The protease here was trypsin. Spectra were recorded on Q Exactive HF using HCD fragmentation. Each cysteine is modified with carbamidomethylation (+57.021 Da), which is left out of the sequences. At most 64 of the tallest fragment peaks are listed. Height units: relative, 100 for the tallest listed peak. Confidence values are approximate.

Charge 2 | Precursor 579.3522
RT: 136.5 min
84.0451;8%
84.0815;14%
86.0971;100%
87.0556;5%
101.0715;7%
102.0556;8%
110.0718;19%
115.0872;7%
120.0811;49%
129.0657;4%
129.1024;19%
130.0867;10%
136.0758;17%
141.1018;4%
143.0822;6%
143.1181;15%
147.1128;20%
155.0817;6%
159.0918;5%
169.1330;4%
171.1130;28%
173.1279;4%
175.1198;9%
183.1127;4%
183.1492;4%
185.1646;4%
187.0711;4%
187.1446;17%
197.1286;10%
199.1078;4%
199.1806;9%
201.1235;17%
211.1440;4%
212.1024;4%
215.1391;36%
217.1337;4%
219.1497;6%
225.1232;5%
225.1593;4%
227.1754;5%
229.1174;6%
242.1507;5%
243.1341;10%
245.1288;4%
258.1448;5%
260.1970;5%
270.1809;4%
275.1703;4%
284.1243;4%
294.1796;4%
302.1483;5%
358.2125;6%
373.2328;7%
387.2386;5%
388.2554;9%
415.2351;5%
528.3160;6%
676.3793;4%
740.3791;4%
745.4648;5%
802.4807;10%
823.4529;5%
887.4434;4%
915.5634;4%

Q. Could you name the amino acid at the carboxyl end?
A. Residue: lysine (K).

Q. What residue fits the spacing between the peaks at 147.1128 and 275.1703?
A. The gap equals 128.0575 and corresponds to glutamine (Q), which has a residue mass of 128.0586.

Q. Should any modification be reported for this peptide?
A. No modification to report.

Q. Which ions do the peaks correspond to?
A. immonium E-H2O at 84.0451 | immonium K-NH3 at 84.0815 | immonium L/I at 86.0971 | immonium Q at 101.0715 | a_1 at 102.0556 | immonium F at 120.0811 | y_1-H2O at 129.1024 | y_1-NH3 at 130.0867 | int IG-CO at 143.1181 | y_1 at 147.1128 | int GP at 155.0817 | int IG at 171.1130 | int II-CO at 199.1806 | a_2 at 215.1391 | int PF-CO at 217.1337 | b_2-H2O at 225.1232 | int II at 227.1754 | int LQ at 242.1507 | b_2 at 243.1341 | int PF at 245.1288 | y_2-NH3 at 258.1448 | y_2 at 275.1703 | int GPF at 302.1483 | int PFI at 358.2125 | y_6++ at 373.2328 | y_3 at 388.2554 | int IGPF at 415.2351 | y_6 at 745.4648 | y_7 at 802.4807 | y_8 at 915.5634

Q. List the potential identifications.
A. EIIGPFILQK
Confidence in the match: near certain, 99%

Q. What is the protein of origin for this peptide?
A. SSD domain-containing protein (ptr-1, Q18129, Caenorhabditis elegans), residues 550 to 559.

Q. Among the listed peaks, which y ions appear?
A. y1, y2, y3, y6, y7 and y8.

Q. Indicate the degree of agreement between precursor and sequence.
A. Compared with the calculated m/z (579.3501), the error amounts to +3.7 ppm.

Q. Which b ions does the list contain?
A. b2.